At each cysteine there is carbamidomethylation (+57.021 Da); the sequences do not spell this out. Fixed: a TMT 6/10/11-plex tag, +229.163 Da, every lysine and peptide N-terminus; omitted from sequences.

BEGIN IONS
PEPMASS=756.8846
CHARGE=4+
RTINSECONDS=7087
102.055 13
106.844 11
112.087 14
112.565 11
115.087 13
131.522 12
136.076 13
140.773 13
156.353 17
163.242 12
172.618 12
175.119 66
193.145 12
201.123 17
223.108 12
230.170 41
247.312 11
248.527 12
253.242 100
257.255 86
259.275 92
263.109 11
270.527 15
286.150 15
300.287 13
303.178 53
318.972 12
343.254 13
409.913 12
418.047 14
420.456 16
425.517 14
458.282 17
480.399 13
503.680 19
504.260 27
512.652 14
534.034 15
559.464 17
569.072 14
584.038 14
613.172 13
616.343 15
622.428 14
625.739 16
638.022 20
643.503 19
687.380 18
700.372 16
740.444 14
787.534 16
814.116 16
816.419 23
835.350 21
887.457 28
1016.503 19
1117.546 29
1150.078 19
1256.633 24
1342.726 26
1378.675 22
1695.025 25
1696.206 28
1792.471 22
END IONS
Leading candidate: LDKEEYQEEERTEAEAIAEQR, 0.99
Molecular formula: C122[13C]8H208N32[15N]2O48
Monoisotopic mass: 3023.5089 Da
Share of listed intensity explained: 29%
Cleavages seen: 10 of 20
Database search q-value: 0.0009
Precursor neutral mass: 3023.509 Da
Peak assignments:
175.119,y1
303.178,y2
230.170,whole tag
1117.546,y10
887.457,y8
1256.633,y11-NH3
816.419,y7
1016.503,y9
687.380,y6
458.282,b2
616.343,y5
286.150,y2-NH3
112.087,imm R-NH3
136.076,imm Y
102.055,imm E
343.254,b1

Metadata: The sample material stems from Mytilus galloprovincialis. Sample details: run type: fraction series; material: gills; mixed conditions: control, solvent control (acetone) and TDCPP 10 µg/L at 7 and 28 days; extract: high pH reversed-phase peptide fraction; fraction: fraction 1. Protein digestion was performed with trypsin. Instrument: LTQ Orbitrap Elite.